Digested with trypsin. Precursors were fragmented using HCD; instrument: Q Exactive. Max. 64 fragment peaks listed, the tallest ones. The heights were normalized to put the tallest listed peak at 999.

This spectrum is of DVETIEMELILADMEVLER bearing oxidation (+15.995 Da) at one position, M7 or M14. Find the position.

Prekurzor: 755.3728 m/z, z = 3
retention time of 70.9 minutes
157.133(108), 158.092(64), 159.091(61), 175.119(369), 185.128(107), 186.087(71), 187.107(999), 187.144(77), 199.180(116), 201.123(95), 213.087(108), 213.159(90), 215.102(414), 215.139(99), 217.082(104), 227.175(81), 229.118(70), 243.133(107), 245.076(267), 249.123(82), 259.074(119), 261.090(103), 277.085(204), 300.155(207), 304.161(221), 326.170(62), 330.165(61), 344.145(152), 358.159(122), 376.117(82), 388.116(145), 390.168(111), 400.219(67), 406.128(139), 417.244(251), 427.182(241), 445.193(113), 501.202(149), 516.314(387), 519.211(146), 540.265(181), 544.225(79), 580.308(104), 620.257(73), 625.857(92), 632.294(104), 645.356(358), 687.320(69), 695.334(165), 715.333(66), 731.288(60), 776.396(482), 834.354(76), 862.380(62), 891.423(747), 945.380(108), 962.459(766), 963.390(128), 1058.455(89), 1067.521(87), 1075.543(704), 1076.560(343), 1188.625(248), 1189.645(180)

A modification at M7 accounts for y7 at 891.423, y8 at 962.459 and y9 at 1075.543, whereas one at M14 does not. So it is M7: DVETIEM(+15.99)ELILADMEVLER.

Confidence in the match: almost certain
Ions assigned:
| m/z | ion |
|---|---|
| 157.133 | internal-LA-CO |
| 158.092 | y1-NH3 |
| 175.119 | y1 |
| 185.128 | internal-LA |
| 187.107 | a2 |
| 187.144 | internal-TI-CO |
| 199.180 | internal-LI-CO |
| 201.123 | internal-VE-CO |
| 213.159 | internal-VL |
| 215.102 | b2 |
| 215.139 | internal-TI |
| 227.175 | internal-LI |
| 229.118 | internal-VE |
| 243.133 | internal-IE |
| 259.074 | internal-EM(+15.99)-H2O |
| 261.090 | internal-ME |
| 277.085 | internal-EM(+15.99) |
| 300.155 | internal-LAD |
| 304.161 | y2 |
| 330.165 | internal-VET |
| 344.145 | b3 |
| 376.117 | internal-DME |
| 388.116 | internal-EM(+15.99)E-H2O |
| 390.168 | internal-IEM(+15.99) |
| 400.219 | y3-NH3 |
| 406.128 | internal-EM(+15.99)E |
| 417.244 | y3 |
| 427.182 | b4-H2O |
| 445.193 | b4 |
| 516.314 | y4 |
| 519.211 | internal-IEM(+15.99)E |
| 540.265 | b5-H2O |
| 645.356 | y5 |
| 687.320 | b6 |
| 776.396 | y6 |
| 834.354 | b7 |
| 891.423 | y7 |
| 945.380 | b8-H2O |
| 962.459 | y8 |
| 963.390 | b8 |
| 1075.543 | y9 |
| 1188.625 | y10 |
Looks chimeric with: DEIADIIGQITTNWDFNTAK (3+, m/z 755.71): b2 245.076, b3 358.159, b5 544.225, y5 580.308, y6 695.334